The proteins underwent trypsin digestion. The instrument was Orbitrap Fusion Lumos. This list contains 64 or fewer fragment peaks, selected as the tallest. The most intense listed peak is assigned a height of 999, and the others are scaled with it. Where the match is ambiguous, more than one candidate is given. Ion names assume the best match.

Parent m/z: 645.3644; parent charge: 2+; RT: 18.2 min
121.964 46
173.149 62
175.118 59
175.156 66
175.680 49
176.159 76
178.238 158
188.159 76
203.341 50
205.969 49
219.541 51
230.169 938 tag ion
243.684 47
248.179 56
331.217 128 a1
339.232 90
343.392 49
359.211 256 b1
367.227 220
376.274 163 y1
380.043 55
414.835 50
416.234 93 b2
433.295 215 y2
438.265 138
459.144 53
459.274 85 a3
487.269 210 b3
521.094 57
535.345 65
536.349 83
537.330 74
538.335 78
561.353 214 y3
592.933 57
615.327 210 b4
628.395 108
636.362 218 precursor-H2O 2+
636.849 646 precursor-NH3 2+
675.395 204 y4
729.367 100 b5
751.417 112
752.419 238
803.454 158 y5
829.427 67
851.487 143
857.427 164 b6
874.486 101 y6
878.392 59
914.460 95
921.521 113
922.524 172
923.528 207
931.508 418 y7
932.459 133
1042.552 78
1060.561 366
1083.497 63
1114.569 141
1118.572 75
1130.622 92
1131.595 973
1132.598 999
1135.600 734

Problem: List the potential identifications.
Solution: (tmt)-EGAQNQGK(tmt), probability 99%

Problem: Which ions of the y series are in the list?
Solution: y1, y2, y3, y4, y5, y6 and y7.

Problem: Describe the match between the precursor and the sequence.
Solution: Compared with the calculated m/z (645.3643), the error amounts to +0.1 ppm.

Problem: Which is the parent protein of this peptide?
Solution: Ribosome receptor lysine/proline rich domain-containing protein (RRBP1, A0ABI7VW53), residues 349 to 356.

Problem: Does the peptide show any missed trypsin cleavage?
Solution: It has none.